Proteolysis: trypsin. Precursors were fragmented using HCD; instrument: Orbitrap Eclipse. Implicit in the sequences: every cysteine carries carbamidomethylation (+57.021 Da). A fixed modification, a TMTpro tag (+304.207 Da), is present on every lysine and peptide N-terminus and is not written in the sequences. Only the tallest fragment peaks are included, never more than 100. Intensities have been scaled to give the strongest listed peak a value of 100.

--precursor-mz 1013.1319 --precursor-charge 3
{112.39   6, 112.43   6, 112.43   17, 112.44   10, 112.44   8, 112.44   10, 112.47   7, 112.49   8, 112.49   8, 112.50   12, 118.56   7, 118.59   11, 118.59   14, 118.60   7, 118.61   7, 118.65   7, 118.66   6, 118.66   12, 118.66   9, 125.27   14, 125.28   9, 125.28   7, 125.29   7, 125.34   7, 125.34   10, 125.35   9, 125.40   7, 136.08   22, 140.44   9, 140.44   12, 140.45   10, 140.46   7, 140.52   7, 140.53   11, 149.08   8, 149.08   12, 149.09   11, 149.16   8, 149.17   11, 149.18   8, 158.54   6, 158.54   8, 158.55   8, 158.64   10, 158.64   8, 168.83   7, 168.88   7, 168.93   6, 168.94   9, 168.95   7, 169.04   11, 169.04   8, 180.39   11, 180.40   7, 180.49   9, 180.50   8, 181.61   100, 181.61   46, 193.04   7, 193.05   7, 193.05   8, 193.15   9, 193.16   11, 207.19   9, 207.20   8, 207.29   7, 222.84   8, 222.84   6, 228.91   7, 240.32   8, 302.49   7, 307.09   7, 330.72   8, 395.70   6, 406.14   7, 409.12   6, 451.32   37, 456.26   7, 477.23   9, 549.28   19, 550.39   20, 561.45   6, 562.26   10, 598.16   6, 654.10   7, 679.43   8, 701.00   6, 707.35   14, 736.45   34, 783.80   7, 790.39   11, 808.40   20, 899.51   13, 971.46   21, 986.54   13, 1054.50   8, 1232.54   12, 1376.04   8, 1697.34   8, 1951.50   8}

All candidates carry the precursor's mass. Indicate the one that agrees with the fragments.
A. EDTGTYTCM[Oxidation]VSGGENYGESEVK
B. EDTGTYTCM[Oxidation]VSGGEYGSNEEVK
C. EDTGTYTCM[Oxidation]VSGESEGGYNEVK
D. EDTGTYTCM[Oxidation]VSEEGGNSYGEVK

Answer: D (EDTGTYTCM[Oxidation]VSEEGGNSYGEVK). The matched b and y ions number 8 for A, 8 for B, 8 for C and 11 for D.

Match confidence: 99%
Assigned peaks: y(1) at 451.32, y(2) at 550.39, y(3) at 679.43, y(4) at 736.45, y(5) at 899.51, y(6) at 986.54, b(2) at 549.28, b(4) at 707.35, b(5) at 808.40, b(6) at 971.46, b(8) at 1232.54, b(5)-H2O at 790.39, b(7)-H2O at 1054.50, immonium Y at 136.08